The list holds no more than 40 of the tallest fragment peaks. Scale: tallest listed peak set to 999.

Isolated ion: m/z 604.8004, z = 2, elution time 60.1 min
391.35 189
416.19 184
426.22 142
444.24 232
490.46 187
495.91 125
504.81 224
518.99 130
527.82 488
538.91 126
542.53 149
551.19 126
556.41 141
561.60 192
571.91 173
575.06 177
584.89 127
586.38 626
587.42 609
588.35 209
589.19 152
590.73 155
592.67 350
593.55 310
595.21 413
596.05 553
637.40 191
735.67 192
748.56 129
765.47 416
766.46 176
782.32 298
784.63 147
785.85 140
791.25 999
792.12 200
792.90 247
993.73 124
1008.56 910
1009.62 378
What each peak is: [(391.35, "y3"), (426.22, "b4-H2O"), (444.24, "b4"), (490.46, "y4"), (504.81, "y8++"), (561.60, "y9++"), (596.05, "prec-H2O++"), (637.40, "y5"), (765.47, "y6"), (766.46, "y6 isotope"), (1008.56, "y8"), (1009.62, "y8 isotope")]
Best hit: SLGWQFVDEK (firm)
Theoretical neutral mass: 1207.5873 Da
Share of listed intensity explained: 34%
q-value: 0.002
Stretches of unproven order: G3-W4, D8-K10

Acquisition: The sample was sourced from Clostridioides difficile 050-P50-2011. Sample details: material: cells (cytoplasmic proteome); genotype: wild type; treatment: low iron; dose: 0.2 µM iron; time: exponential growth phase; medium: Clostridium difficile minimal medium (CDMM). Protein cleavage by trypsin. Measured on LTQ Orbitrap Elite (CID). The fragment scans are low resolution (about ±0.5 m/z).